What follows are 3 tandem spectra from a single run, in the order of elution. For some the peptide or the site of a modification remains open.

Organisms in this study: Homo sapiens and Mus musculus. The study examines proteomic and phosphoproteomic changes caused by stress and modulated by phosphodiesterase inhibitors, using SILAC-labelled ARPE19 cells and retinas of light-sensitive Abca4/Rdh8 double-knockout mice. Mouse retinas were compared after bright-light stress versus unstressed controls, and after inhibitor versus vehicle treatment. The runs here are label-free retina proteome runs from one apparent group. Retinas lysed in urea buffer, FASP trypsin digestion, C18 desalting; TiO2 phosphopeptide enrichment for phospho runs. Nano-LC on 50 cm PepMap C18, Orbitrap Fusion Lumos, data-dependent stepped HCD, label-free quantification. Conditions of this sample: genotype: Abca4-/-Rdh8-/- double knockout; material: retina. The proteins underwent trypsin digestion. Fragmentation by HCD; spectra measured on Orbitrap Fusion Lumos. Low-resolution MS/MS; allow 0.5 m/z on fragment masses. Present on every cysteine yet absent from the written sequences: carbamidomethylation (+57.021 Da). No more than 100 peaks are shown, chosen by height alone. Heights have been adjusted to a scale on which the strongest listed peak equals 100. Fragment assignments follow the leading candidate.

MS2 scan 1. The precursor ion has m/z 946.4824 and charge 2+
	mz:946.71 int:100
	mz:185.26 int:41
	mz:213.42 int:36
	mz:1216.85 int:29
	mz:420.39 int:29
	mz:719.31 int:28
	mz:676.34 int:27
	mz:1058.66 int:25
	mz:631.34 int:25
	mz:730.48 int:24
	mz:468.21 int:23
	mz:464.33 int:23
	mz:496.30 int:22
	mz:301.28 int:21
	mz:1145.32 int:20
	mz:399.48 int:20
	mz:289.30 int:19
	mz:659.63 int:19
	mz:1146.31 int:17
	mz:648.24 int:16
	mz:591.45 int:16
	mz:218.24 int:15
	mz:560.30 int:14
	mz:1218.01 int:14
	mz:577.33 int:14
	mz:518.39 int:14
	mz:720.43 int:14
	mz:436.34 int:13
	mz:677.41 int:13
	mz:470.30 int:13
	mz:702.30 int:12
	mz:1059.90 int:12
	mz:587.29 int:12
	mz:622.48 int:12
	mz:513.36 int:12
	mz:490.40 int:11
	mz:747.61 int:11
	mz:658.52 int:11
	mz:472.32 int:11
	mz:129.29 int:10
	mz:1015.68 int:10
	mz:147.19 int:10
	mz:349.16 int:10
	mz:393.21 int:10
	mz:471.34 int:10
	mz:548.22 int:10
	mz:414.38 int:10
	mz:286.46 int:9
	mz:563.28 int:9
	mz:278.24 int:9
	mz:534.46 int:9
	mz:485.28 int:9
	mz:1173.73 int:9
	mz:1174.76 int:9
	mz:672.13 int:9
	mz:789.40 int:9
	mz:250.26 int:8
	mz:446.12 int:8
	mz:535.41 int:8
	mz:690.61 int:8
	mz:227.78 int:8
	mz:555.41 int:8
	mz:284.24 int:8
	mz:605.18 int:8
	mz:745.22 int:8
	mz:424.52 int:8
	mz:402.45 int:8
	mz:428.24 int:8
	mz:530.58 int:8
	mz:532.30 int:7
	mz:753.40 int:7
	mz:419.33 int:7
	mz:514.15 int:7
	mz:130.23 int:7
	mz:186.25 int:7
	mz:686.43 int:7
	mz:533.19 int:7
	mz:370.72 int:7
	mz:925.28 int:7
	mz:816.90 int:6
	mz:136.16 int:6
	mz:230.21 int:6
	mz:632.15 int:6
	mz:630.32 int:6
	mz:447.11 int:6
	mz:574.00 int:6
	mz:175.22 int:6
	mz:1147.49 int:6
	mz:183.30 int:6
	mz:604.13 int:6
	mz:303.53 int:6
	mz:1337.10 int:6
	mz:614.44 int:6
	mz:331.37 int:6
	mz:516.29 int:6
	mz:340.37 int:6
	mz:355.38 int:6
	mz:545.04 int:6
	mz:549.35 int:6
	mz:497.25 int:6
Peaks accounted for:
- 147.19: y1
- 218.24: y2
- 289.30: y3
- 420.39: y4
- 591.45: y5
- 719.31: y7
- 1058.66: y10
- 1216.85: y12
- 690.61: y13^2+
- 213.42: b2
- 284.24: b3
- 399.48: b4
- 513.36: b5
- 676.34: b6
- 1173.73: b11
- 129.29: y1-18
- 496.30: b5-17
- 658.52: b6-18
- 730.48: b7-17
- 185.26: a2
- 485.28: a5
- 747.61: b7 or y14^2+
- 136.16: imm(Y)
- 497.25: b5-17 13C
- 677.41: b6 13C
- 720.43: y7 13C
- 1218.01: y12 13C
Peptide: LVADNYASPELGAK(+43.01)MAAK, probability 90%

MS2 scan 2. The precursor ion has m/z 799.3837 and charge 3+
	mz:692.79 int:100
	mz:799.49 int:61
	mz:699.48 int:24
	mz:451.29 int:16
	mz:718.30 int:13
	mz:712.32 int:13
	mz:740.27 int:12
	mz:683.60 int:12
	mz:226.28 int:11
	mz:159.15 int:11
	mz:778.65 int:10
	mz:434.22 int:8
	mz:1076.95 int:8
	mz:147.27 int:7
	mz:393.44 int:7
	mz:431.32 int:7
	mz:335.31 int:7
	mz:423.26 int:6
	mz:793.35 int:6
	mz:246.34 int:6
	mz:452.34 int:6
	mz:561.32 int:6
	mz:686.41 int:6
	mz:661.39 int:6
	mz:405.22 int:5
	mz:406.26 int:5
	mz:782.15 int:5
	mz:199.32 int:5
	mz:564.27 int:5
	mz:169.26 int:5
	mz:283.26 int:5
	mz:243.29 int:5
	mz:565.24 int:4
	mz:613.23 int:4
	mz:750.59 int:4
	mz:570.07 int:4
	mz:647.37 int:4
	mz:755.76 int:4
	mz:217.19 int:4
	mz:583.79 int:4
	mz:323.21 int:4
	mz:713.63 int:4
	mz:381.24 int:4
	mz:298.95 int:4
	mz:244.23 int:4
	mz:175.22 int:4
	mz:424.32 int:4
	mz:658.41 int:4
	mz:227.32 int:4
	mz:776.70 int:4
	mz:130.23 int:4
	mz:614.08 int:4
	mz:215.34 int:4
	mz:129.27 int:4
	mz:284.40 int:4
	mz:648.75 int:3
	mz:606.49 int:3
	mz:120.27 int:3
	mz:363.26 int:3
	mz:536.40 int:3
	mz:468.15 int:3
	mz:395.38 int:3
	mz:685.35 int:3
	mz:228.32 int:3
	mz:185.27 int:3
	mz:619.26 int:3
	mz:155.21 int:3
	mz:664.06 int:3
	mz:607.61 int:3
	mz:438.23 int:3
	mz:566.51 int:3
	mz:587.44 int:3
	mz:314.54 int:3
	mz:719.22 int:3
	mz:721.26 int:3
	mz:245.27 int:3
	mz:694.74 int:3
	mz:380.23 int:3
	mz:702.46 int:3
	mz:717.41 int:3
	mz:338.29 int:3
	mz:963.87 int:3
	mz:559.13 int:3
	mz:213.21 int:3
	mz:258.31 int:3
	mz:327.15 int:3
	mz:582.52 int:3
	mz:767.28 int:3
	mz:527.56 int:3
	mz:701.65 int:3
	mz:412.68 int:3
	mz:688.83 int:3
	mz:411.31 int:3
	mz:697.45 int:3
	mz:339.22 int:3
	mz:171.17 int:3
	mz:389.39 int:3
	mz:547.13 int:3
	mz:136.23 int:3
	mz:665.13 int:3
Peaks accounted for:
- 147.27: y1
- 246.34: y2
- 393.44: y3
- 692.79: y12^2+
- 778.65: y14^2+
- 699.48: y19^3+
- 718.30: y20^3+
- 582.52: b6
- 226.28: b2-18
- 451.29: b5-18
- 683.60: y12-18^2+ or a7
- 712.32: b14^2+ or y20-18^3+
- 120.27: imm(F)
Peptide: ENGPALEEGDPGQEHDITLFVK as its M+1 isotope, probability 60%; ENGPALEEGDPGQ(+0.98)EHDITLFVK, probability 25%
A deamidated peptide is hard to tell from a heavier isotope of the unmodified one.

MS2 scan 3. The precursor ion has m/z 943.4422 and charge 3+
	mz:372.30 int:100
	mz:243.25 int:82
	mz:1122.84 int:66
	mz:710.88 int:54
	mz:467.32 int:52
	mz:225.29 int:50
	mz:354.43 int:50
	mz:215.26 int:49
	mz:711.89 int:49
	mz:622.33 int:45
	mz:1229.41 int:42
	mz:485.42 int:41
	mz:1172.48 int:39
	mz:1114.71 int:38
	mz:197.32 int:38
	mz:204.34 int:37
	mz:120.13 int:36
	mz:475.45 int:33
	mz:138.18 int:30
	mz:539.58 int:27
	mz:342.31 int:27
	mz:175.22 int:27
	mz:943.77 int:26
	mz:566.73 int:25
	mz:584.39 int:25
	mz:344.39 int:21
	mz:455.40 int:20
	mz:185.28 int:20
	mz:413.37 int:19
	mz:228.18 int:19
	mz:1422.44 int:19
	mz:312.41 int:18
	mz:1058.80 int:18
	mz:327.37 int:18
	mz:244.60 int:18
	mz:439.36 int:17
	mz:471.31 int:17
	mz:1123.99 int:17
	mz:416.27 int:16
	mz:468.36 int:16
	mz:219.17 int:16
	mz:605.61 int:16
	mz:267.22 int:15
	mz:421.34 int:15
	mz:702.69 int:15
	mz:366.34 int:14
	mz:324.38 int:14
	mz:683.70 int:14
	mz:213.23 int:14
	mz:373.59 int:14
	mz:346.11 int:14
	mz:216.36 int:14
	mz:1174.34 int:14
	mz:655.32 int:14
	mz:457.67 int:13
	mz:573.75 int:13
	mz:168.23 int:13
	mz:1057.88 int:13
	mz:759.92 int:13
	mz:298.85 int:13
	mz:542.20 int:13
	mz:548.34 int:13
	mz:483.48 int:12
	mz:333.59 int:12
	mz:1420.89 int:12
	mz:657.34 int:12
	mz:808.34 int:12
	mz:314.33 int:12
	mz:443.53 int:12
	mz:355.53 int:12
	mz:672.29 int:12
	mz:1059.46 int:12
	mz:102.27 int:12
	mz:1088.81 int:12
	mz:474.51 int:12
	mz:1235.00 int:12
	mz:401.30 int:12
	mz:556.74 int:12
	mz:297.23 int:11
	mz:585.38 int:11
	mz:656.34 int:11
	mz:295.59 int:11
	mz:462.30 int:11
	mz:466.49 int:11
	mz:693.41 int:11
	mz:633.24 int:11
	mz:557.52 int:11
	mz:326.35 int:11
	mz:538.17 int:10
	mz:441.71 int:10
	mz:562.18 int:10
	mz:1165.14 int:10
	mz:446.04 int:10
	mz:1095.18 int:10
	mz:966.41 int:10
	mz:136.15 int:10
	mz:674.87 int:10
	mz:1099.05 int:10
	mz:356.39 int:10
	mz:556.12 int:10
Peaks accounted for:
- 175.22: y1
- 312.41: y2
- 475.45: y3
- 622.33: y4
- 808.34: y5
- 605.61: y9^2+
- 710.88: y11^2+
- 1058.80: y17^2+
- 1122.84: y18^2+
- 1172.48: y19^2+
- 243.25: b2
- 372.30: b3
- 485.42: b4
- 584.39: b5
- 225.29: b2-18
- 467.32: b4-18
- 215.26: a2
- 120.13: imm(F)
- 136.15: imm(Y)
- 468.36: b4-18 13C
- 585.38: b5 13C
Peptide: ELELVQNAFFTDPNDQSAWFYHR as its M+1 isotope, probability 45%; ELELVQN(+0.98)AFFTDPNDQSAWFYHR, probability 20%; ELELVQNAFFTDPNDQ(+0.98)SAWFYHR, probability 15%; ELELVQ(+0.98)NAFFTDPNDQSAWFYHR, probability 5%